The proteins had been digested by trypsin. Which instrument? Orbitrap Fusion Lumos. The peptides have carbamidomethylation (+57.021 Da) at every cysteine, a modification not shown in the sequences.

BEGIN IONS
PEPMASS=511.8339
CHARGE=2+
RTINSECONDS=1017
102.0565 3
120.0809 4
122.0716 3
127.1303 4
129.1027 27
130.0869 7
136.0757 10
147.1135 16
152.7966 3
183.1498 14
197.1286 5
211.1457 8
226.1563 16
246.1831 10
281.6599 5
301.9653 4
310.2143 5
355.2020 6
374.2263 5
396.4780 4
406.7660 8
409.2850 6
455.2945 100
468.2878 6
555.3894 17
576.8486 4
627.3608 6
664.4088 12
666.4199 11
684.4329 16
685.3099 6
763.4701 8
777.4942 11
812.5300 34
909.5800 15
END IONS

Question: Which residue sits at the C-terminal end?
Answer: Lysine (K)

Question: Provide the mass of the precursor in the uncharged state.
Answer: Computed: 1021.653 Da. Method: (m/z − 1.00728) × 2.

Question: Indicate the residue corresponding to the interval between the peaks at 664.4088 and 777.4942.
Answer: The spacing comes out at 113.0854. That corresponds to leucine or isoleucine (L/I), residue mass 113.0841.

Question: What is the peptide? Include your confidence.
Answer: {"LPKQ(deam)PVIVK": 0.99}

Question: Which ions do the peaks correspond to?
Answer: 147.1135: y1 | 246.1831: y2 | 555.3894: y5 | 684.4329: y6 | 812.5300: y7 | 406.7660: y7²⁺ | 909.5800: y8 | 455.2945: y8²⁺ | 211.1457: b2 | 468.2878: b4 | 664.4088: b6 | 777.4942: b7 | 129.1027: y1-H2O | 130.0869: y1-NH3 | 183.1498: a2 | 197.1286: internal PV | 226.1563: internal PK | 310.2143: internal PVI | 355.2020: internal PKQ(deam) | 409.2850: internal PVIV

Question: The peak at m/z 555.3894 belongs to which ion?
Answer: It is y5 at m/z 555.3894: the last 5 residues (PVIVK), charge 1+.

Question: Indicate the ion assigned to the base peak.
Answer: m/z 455.2945 is labelled y8²⁺, which refers to the last 8 residues (PKQPVIVK), charge 2+.